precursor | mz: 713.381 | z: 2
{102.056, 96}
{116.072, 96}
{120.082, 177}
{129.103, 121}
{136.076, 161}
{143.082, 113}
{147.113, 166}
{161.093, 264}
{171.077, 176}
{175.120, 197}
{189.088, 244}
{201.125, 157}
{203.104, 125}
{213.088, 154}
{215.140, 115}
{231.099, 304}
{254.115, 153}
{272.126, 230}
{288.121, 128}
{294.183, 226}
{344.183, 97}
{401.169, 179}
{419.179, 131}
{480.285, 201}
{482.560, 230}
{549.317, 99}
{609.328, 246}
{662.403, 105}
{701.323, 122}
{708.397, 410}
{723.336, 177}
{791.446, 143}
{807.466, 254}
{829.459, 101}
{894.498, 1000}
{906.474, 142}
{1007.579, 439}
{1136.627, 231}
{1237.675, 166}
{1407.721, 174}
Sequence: TSTELSVVESVFK (prob. 99%)
Modified residues: none; Chemical formula: C63H104N14O23; Explained intensity: 72%; Protein: Eukaryotic translation initiation factor 6 (EIF6, P56537); Taxon: Homo sapiens; Order taken from the database: T1-S2, S10-V11
Explained peaks:
y1+	147.11
y2+	294.18
y4+	480.29
y5+	609.33
y6+	708.40
y7+	807.47
y8+	894.50
y9+	1007.58
y10+	1136.63
y11+	1237.68
b2+	189.09
b4+	419.18
y1-H2O+	129.10
b2-H2O+	171.08
b3-H2O+	272.13
b4-H2O+	401.17
a2+	161.09
LS internal	201.13
TE-CO internal	203.10
TE-H2O internal	213.09
TE internal	231.10
TEL internal	344.18
immonium E	102.06
immonium F	120.08

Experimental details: Derived from Homo sapiens. Sample details: material: saliva; clinical group: healthy; fraction: 6. Fragmented using HCD.